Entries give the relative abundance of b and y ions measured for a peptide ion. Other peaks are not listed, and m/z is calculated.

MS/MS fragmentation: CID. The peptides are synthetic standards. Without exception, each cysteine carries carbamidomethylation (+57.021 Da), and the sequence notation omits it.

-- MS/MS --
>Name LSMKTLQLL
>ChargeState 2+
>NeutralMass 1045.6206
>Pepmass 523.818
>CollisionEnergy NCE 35
m/z	I(rel)	ion
458.2702	100	b8++
802.4492	90	b7
245.1860	33	y2
846.5117	31	y7
915.5332	30	b8
674.3906	21	b6
401.7282	16	b7++
715.4713	15	y6
373.2445	11	y3
460.2588	10	b4
201.1234	10	b2
933.5438	8	y8
587.3763	6	y5
423.7595	6	y7++
561.3065	4	b5
486.3286	3	y4
467.2755	2	y8++
332.1638	1	b3
358.2393	1	y6++
281.1569	1	b5++

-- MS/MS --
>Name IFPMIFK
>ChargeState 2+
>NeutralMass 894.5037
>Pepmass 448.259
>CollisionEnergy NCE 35
m/z	I(rel)	ion
635.3585	100	y5
261.1598	37	b2
318.1829	9	y5++
782.4269	2	y6
391.7171	1	y6++
538.3058	1	y4
749.4055	1	b6
602.3371	1	b5
294.1812	1	y2
407.2653	1	y3
358.2125	1	b3
489.2530	1	b4
147.1128	1	y1

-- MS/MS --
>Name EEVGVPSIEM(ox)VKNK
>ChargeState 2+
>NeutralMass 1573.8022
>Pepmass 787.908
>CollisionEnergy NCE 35
m/z	I(rel)	ion
1061.5659	100	y9
658.8658	17	y12++
531.2866	13	y9++
514.2507	11	b5
358.1609	8	b3
609.3315	7	y11++
415.1823	6	b4
723.3871	6	y13++
764.3971	5	y6
1217.6559	4	y11
488.3191	3	y4
714.8556	3	b13++
635.3545	3	y5
964.5132	3	y8
259.0925	2	b2
1160.6344	2	y10
657.8341	2	b12++
877.4811	2	y7
261.1557	2	y2
580.8208	2	y10++
1428.7039	1	b13
389.2507	1	y3
940.4622	1	b9
698.3356	1	b7
1186.5660	1	b11
1314.6610	1	b12
611.3035	1	b6
1316.7242	1	y12
1087.4976	1	b10
439.2442	1	y7++
811.4196	1	b8
1445.7668	1	y13

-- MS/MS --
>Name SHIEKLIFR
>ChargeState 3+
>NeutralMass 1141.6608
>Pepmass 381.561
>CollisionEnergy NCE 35
m/z	I(rel)	ion
435.2714	100	y3
459.7922	92	y7++
322.1874	88	y2
225.0982	64	b2
354.7056	46	b6++
338.1823	37	b3
338.7289	37	y5++
548.3555	36	y4
595.3198	29	b5
467.2249	28	b4
274.6814	26	y4++
411.2476	12	b7++
403.2502	10	y6++
676.4504	10	y5
175.1190	8	y1
218.1394	6	y3++
528.3217	5	y8++
708.4039	5	b6
298.1635	3	b5++
805.4930	2	y6
234.1161	1	b4++
169.5948	1	b3++
918.5771	1	y7
821.4880	1	b7

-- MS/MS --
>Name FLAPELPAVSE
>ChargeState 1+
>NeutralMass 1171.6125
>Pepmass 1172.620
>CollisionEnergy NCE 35
m/z	I(rel)	ion
938.5346	100	b9
841.4302	85	y8
502.2508	54	y5
912.4673	34	y9
671.3763	33	b6
1025.5514	23	y10
1025.5667	23	b10
615.3348	13	y6
839.4662	11	b8
558.2922	3	b5
768.4291	3	b7
429.2496	1	b4
744.3774	1	y7
334.1609	1	y3
405.1980	1	y4
332.1969	1	b3

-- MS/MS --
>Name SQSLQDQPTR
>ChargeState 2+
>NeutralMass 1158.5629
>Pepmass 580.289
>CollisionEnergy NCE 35
m/z	I(rel)	ion
373.2194	100	y3
944.4796	91	y8
744.3635	49	y6
616.3049	44	y5
501.2780	37	y4
787.3581	33	b7
216.0979	26	b2
659.2995	24	b6
857.4476	23	y7
544.2725	15	b5
303.1299	10	b3
472.7434	8	y8++
416.2140	6	b4
985.4585	6	b9
175.1190	4	y1
536.7727	3	y9++
372.6854	3	y6++
276.1666	2	y2
429.2274	2	y7++
884.4108	1	b8

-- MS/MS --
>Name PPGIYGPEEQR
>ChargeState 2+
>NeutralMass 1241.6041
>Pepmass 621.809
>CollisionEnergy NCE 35
m/z	I(rel)	ion
573.2829	100	y10++
878.4003	70	y7
715.3369	58	y6
940.4411	47	b9
303.1775	39	y2
658.3155	23	y5
1048.5059	21	y9
1145.5586	18	y10
811.3985	16	b8
528.2817	16	b5
365.2183	15	b4
432.2201	14	y3
991.4843	8	y8
252.1343	6	b3
585.3031	5	b6
1068.4996	4	b10
439.7038	4	y7++
329.6614	2	y5++
496.2458	2	y8++
195.1128	1	b2
561.2627	1	y4
682.3559	1	b7
358.1721	1	y6++
175.1190	1	y1

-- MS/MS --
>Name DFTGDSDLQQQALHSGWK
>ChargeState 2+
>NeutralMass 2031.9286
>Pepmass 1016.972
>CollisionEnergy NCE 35
m/z	I(rel)	ion
959.4581	100	y17++
749.3759	70	y13++
798.4257	60	y7
885.9239	57	y16++
1295.6855	55	y11
614.3045	52	y5
1054.5428	51	y9
1182.6014	47	y10
477.2456	45	y4
926.4843	42	y8
727.3886	41	y6
1556.6976	41	b14
835.4001	34	y15++
1497.7445	21	y13
851.3417	18	b8
1410.7124	18	y12
979.4003	17	b9
1419.6387	16	b13
1643.7296	15	b15
1306.5546	14	b12
1107.4589	13	b10
738.2577	13	b7
390.2136	12	y3
1235.5175	11	b11
943.9188	11	b17++
806.8893	10	y14++
648.3464	10	y11++
1669.7928	9	y15
1700.7511	7	b16
1886.8303	7	b17
623.2308	6	b6
705.8599	5	y12++
1612.7714	4	y14
536.1987	4	b5
333.1921	4	y2
364.1503	3	b3
421.1718	3	b4
850.8792	3	b16++
822.3685	2	b15++
591.8044	2	y10++
1770.8406	1	y16
778.8524	1	b14++
527.7751	1	y9++

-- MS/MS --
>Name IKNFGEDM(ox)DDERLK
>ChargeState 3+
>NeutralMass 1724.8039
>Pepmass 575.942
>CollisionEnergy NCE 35
m/z	I(rel)	ion
742.8198	100	y12++
685.7983	26	y11++
806.8672	19	y13++
612.2640	17	y10++
461.7186	15	y7++
242.1863	7	b2
519.2321	7	y8++
733.8145	6	b12++
545.3406	6	y4
804.3887	6	b7
775.3945	5	y6
790.3565	5	b13++
951.4241	4	b8
330.6874	4	y5++
356.2292	4	b3
660.3675	4	y5
273.1739	3	y4++
416.2980	2	y3
922.4299	2	y7
503.2976	2	b4
533.7291	2	b9++
560.3191	2	b5
689.3617	2	b6
1181.4779	1	b10
1066.4509	1	b9
655.7639	1	b11++
1037.4568	1	y8
388.2009	1	y6++
1223.5209	1	y10
402.6980	1	b7++
260.1969	1	y2
591.2426	1	b10++
208.6526	1	y3++
583.7534	1	y9++
1166.4994	1	y9
1310.5205	1	b11
476.2157	1	b8++
345.1845	1	b6++
252.1525	1	b4++
178.6183	1	b3++
280.6632	1	b5++
1370.5892	1	y11

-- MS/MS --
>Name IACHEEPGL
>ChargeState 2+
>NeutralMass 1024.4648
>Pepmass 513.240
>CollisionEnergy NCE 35
m/z	I(rel)	ion
740.3032	100	b6
286.1761	57	y3
447.6924	20	b8++
841.3509	10	y7
419.1816	8	b7++
894.3774	8	b8
912.3880	4	y8
456.6976	4	y8++
482.2180	4	b4
611.2606	3	b5
185.1284	2	b2
189.1234	1	y2
415.2187	1	y4
681.3203	1	y6
544.2613	1	y5
341.1638	1	y6++
837.3560	1	b7
421.1791	1	y7++
345.1591	1	b3
370.6552	1	b6++
241.6126	1	b4++
306.1339	1	b5++

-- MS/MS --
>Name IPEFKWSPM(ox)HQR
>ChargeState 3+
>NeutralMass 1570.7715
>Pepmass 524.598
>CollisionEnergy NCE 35
m/z	I(rel)	ion
487.2551	100	b4
729.8510	34	y11++
681.3246	17	y10++
616.8033	4	y9++
479.2216	2	y7++
342.6660	2	y5++
211.1441	1	b2
440.2365	1	y3
684.3246	1	y5
543.2691	1	y8++
699.3372	1	b11++
493.2607	1	b8++
444.7343	1	b7++
771.3566	1	y6
303.1775	1	y2
340.1867	1	b3
587.2719	1	y4
888.4614	1	b7
615.3501	1	b5
386.1819	1	y6++
957.4360	1	y7
175.1190	1	y1
401.2183	1	b6++
294.1396	1	y4++
635.3079	1	b10++
566.7784	1	b9++
220.6219	1	y3++
801.4294	1	b6
1085.5309	1	y8
1132.5496	1	b9
152.0924	1	y2++
308.1787	1	b5++